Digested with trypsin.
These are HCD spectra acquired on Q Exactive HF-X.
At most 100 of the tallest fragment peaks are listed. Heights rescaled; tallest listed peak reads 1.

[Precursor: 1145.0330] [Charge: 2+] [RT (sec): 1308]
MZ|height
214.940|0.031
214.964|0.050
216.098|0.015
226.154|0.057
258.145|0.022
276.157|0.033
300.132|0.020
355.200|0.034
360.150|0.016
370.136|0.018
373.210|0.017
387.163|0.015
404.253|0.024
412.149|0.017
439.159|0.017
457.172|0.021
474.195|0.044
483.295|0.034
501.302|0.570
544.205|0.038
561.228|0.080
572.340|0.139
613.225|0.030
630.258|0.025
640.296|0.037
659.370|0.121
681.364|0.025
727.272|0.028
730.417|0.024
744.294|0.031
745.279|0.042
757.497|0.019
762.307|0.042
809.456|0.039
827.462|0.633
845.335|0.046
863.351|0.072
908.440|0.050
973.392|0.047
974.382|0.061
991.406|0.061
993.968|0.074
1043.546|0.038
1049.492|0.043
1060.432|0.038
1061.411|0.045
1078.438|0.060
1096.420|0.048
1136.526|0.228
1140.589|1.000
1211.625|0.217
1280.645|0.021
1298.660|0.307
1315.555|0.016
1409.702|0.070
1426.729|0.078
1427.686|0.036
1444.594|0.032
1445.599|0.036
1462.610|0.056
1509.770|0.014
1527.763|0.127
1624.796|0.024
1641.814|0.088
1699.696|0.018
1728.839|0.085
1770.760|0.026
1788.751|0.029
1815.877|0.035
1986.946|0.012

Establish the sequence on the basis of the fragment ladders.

For precursor m/z 1145.0330 and charge 2+: neutral mass 2288.051 Da.

Take water plus a proton (19.018) as the start and read the y series from the C-terminus:
y2 276.157: +257.139 = a gap that could be E + K, or R + T
y3 404.253: +128.096 = K
y4 501.302: +97.049 = P
y5 572.340: +71.038 = A
y6 659.370: +87.030 = S
y7 730.417: +71.047 = A
y8 827.462: +97.045 = P
y10 1043.546: +216.084 = a gap that could be C + L/I, or D + T, or E + S
y11 1140.589: +97.043 = P
y12 1211.625: +71.036 = A
y13 1298.660: +87.035 = S
y14 1426.729: +128.069 = Q
y15 1527.763: +101.034 = T
y16 1641.814: +114.051 = N
y17 1728.839: +87.025 = S
y18 1815.877: +87.038 = S
y20 1986.946: +171.069 = a gap that could be G + N
Last y ion to MH+: 302.11 = an unassigned stretch

Here is the b series, read from the N-terminus and starting from a proton (1.007):
b(n) 360.150: +359.143 = an unassigned stretch
b(n) 474.195: +114.045 = N
b(n) 561.228: +87.033 = S
b(n) 762.307: +201.079 = a gap that could be N + S
b(n) 863.351: +101.044 = T
b(n) 991.406: +128.055 = Q
b(n) 1078.438: +87.032 = S
b(n) 1462.610: +384.172 = an unassigned stretch
b(n) 1788.751: +326.141 = tentatively Y + Y

Given the precursor mass, the b ion at 360.150 and the y ion at 1986.946 break bonds that are 57.03 apart: G

Putting the steps together: (302.11 Da)GNSSNTQSAP(216.084 Da)PASAPK(257.139 Da). This is not a full sequence.

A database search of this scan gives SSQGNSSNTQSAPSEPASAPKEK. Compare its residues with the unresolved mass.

SSQ accounts for the 302.11 gap (calc. 302.123).
SE accounts for the 216.084 gap (calc. 216.075).
EK accounts for the 257.139 gap (calc. 257.138).
The whole peptide comes to 2288.052 Da, against 2288.051 measured.

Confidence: near certain
Peaks accounted for: 276.157 (y2 +EK), 404.253 (y3 +K), 501.302 (y4 +P), 572.340 (y5 +A), 659.370 (y6 +S), 730.417 (y7 +A), 827.462 (y8 +P), 1043.546 (y10 +SE), 1140.589 (y11 +P), 1211.625 (y12 +A), 1298.660 (y13 +S), 1426.729 (y14 +Q), 1527.763 (y15 +T), 1641.814 (y16 +N), 1728.839 (y17 +S), 1815.877 (y18 +S), 908.440 (y18++), 1986.946 (y20 +GN), 993.968 (y20++), 360.150 (b4), 474.195 (b5 +N), 561.228 (b6 +S), 762.307 (b8 +SN), 863.351 (b9 +T), 991.406 (b10 +Q), 1078.438 (b11 +S), 1462.610 (b15), 1788.751 (b19), 258.145 (y2-H2O), 483.295 (y4-H2O), 809.456 (y8-H2O), 1280.645 (y13-H2O), 1409.702 (y14-NH3), 1509.770 (y15-H2O), 1624.796 (y16-NH3), 1049.492 (y21-NH3++), 457.172 (b5-NH3), 544.205 (b6-NH3), 630.258 (b7-H2O), 744.294 (b8-H2O), 745.279 (b8-NH3), 845.335 (b9-H2O), 973.392 (b10-H2O), 974.382 (b10-NH3), 1060.432 (b11-H2O), 1061.411 (b11-NH3), 1315.555 (b14-H2O), 1444.594 (b15-H2O), 1445.599 (b15-NH3), 1699.696 (b18-H2O), 1770.760 (b19-H2O), 1136.526 (precursor-NH3++), 216.098 (SQ internal), 226.154 (PK internal), 300.132 (QGN internal), 355.200 (PKE internal), 387.163 (SQGN internal)